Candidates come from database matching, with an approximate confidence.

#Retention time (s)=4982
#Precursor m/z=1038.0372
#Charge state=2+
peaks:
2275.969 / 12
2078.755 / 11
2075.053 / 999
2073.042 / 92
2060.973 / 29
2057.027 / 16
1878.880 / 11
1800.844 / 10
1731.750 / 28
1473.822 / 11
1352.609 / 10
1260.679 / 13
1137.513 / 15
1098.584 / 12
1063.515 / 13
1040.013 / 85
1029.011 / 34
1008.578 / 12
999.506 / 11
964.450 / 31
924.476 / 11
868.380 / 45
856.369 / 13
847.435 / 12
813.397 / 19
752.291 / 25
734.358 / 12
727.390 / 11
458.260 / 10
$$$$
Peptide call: KLTDPTGWVTIDENTGSIK
Confidence: toss-up, 60%
Peaks accounted for: 458.260 [b4] | 1029.011 [prec-H2O++] | 2075.053 [prec]

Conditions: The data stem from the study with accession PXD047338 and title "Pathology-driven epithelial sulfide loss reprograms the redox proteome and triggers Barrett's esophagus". Origin (species): Homo sapiens. Recorded for this sample: material: esophageal biopsy. Enzyme: trypsin. Spectra were acquired on timsTOF Pro 2.